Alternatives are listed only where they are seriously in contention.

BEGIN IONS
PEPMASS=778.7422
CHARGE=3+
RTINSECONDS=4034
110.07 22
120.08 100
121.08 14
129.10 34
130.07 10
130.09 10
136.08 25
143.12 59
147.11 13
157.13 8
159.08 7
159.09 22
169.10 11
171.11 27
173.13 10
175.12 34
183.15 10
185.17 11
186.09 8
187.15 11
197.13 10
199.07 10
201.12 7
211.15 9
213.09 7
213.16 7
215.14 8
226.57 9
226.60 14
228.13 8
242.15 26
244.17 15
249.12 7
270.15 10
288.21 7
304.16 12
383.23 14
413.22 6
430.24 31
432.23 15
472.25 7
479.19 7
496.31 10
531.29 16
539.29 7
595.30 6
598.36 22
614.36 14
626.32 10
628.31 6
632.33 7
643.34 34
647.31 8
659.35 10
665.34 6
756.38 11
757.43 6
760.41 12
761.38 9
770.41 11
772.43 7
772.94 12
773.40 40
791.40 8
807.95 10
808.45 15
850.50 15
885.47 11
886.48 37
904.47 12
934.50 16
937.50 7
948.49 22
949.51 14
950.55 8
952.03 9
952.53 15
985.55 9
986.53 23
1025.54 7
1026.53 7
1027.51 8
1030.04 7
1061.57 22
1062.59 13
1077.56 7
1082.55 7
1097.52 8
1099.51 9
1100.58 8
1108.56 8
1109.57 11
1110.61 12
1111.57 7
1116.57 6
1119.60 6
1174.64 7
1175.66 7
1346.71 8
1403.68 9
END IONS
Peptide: GLAITFVASASDSEVLNQVQER
Probability: 0.99
PTMs: none
Precursor error: +7.9 ppm
Bonds covered: 11 of 21
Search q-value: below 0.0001
Stretches of unproven order: G1-L2, I4-A10, S11-E14
What each peak is:
120.08 immonium F
143.12 a2
171.11 b2
175.12 y1
242.15 b3
304.16 y2
432.23 y3
531.29 y4
659.35 y5
773.40 y6
886.48 y7
985.55 y8
1082.55 y20 2+
1403.68 y12

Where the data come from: Origin (species): Arabidopsis thaliana. Sample conditions: strain: Col-0; genotype: wild type; treatment: 15N metabolic labelling. Peptides were generated by digestion with trypsin. How were the spectra acquired? On Orbitrap Exploris 240, using HCD.